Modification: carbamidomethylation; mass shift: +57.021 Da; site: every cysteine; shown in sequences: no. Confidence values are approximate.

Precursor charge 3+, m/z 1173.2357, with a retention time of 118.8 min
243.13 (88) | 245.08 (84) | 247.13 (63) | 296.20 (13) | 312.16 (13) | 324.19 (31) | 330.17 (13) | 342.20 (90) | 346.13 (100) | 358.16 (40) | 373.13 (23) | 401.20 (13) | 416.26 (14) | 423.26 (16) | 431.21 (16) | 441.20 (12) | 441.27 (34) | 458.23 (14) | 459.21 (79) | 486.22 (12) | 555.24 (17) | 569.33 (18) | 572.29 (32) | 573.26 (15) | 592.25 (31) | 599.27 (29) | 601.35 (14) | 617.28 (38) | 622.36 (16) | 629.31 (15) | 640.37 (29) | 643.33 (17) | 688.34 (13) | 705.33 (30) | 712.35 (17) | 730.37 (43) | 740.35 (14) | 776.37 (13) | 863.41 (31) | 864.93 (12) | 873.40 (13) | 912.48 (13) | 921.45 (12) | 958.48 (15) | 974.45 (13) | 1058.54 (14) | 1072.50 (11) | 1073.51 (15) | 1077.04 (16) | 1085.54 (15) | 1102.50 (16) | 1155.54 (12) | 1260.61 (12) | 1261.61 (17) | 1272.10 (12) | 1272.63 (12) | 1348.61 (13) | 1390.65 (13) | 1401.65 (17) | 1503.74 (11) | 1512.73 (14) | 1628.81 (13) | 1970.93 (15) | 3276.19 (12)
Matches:
  ELVVQAGNTGTQDKATDLQSIQDEISALTDEID (0.90)
Molecular formula: C146H241N39O61
Mass error: -2.9 ppm
Matched intensity: 61%
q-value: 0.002
Precursor neutral mass: 3516.685 Da
Specificity: one end was not made by the enzyme
Order not shown by the fragments: E1-L2, G7-T9, G10-D17, L18-I21, Q22-S26, T29-E31, I32-D33
Ion assignments:
243.13  b2+
245.08  internal-DE
247.13  y2+
312.16  internal-TDL-H2O
324.19  b3-H2O+
330.17  internal-TDL
342.20  b3+
346.13  internal-TDE
358.16  y3-H2O+
373.13  internal-QDE
401.20  internal-ATDL
423.26  b4-H2O+
441.27  b4+
458.23  internal-TDLQ
459.21  internal-LTDE
486.22  internal-IQDE
569.33  b5+
592.25  y5+
622.36  b6-H2O+
640.37  b6+
705.33  y6+
776.37  y7+
864.93  b17++
912.48  b9+
958.48  y9-H2O+
1077.04  b21-NH3++
1085.54  b21++
1348.61  y12+

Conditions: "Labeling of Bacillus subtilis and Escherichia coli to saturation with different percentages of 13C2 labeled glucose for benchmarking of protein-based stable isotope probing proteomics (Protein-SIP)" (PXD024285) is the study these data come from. Species in the dataset: Escherichia coli and Bacillus subtilis subsp. subtilis 6051-HGW. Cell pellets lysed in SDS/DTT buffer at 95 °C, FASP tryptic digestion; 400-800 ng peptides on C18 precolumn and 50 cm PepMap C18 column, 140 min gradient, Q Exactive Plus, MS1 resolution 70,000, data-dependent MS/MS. The sample: strain: ATCC 6051; material: cells; medium: Bacillus minimal medium with glucose; treatment: glucose-2-13C labeling; dose: 0% 13C2 glucose (natural abundance). Digestion of the proteins employed trypsin. The mass spectrometer used was Q Exactive Plus, with HCD as the fragmentation method.